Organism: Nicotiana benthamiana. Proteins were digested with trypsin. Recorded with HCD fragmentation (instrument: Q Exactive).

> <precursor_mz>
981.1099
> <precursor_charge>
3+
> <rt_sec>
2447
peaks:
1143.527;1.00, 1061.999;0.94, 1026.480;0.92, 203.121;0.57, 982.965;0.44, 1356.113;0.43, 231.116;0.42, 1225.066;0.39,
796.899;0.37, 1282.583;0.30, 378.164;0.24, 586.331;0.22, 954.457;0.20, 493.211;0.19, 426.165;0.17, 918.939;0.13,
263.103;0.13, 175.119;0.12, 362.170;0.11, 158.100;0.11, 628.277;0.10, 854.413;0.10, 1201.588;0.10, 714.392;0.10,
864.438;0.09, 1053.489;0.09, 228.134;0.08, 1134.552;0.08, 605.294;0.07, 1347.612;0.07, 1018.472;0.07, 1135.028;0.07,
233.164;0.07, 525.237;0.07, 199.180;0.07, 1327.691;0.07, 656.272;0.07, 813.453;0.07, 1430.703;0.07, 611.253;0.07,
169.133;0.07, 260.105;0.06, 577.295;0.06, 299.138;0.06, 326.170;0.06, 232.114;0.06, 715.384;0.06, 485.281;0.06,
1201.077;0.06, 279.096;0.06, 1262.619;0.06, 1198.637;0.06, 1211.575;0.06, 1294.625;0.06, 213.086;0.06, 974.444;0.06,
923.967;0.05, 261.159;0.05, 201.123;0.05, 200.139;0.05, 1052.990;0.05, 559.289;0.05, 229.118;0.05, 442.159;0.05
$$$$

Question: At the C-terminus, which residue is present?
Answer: Arginine, R.

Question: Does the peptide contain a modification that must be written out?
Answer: None to report.

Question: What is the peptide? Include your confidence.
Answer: MVFDYYASGAEDQWTLAENRNAFSR
P(correct): 0.99

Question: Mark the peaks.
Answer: 175.119 is y1; 203.121 is a2; 231.116 is b2; 263.103 is internal FD; 279.096 is internal DY; 362.170 is internal VFD; 426.165 is internal FDY; 442.159 is internal DYY; 493.211 is b4; 525.237 is internal VFDY; 628.277 is a5; 656.272 is b5; 796.899 is y13 2+; 854.413 is y14 2+; 864.438 is y7; 918.939 is y15 2+; 954.457 is y16 2+; 974.444 is y17-NH3 2+; 982.965 is y17 2+; 1026.480 is y18 2+; 1052.990 is y19-H2O 2+; 1053.489 is y19-NH3 2+; 1061.999 is y19 2+; 1135.028 is y20-NH3 2+; 1143.527 is y20 2+; 1225.066 is y21 2+; 1282.583 is y22 2+; 1347.612 is y23-NH3 2+; 1356.113 is y23 2+

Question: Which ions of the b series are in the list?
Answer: b2, b4 and b5.

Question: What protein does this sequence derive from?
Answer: (S)-2-hydroxy-acid oxidase (LOC104232443, A0A1U7WZD9, Nicotiana sylvestris), residues 21 to 45 (other genes whose proteins hold it: 5).

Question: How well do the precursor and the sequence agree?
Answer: The deviation from the calculated m/z of 981.1118 is -2.0 ppm.